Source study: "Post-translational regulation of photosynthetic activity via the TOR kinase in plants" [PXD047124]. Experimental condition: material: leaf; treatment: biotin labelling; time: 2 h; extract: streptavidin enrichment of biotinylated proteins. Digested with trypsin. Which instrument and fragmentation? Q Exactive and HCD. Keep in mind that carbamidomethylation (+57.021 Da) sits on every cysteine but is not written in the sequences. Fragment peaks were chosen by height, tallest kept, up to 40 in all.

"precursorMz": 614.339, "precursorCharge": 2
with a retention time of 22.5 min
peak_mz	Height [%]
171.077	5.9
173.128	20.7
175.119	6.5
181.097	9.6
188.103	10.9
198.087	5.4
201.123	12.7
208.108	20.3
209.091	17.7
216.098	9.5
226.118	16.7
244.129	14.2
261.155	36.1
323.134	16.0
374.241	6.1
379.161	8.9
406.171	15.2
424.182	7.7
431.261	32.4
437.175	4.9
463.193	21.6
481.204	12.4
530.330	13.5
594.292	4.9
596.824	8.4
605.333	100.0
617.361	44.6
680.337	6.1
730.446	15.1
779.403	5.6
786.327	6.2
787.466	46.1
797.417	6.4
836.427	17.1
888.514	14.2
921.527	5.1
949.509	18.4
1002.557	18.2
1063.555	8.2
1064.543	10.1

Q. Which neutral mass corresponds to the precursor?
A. Taking the proton mass 1.00728 off the m/z and then multiplying by 2 gives 1226.663 Da.

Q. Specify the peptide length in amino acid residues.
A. It contains 12 residues.

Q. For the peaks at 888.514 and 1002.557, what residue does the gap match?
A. A difference of 114.043 is observed; it matches asparagine (N), residue mass 114.043.

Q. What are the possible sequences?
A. {"QPNTGLSVGLNK": 0.99}

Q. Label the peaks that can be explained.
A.
precursor-H2O^2	605.33
y8	787.47
y6	617.36
y2	261.16
y4	431.26
int. LS-CO	173.13
b2-H2O	208.11
b10-H2O	949.51
y10	1002.56
b2-NH3	209.09
b9-H2O	836.43
b2	226.12
b3-NH3	323.13
y7	730.45
y2-NH3	244.13
y9	888.51
y5	530.33
int. LS	201.12
b5-NH3	481.20
int. NT-CO	188.10
b11-NH3	1064.54
int. NT	216.10
b11-H2O	1063.56
b4-NH3	424.18
b8	797.42
b7-H2O	680.34
y3	374.24
b8-H2O	779.40
int. NT-H2O	198.09
b6-NH3	594.29

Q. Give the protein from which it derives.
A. 60S ribosomal protein L36 (LOC104218879, A0A1U7W0G4, Nicotiana sylvestris), residues 5 to 16 (other genes whose proteins hold it: 3).

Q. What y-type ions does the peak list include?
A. y2, y3, y4, y5, y6, y7, y8, y9 and y10.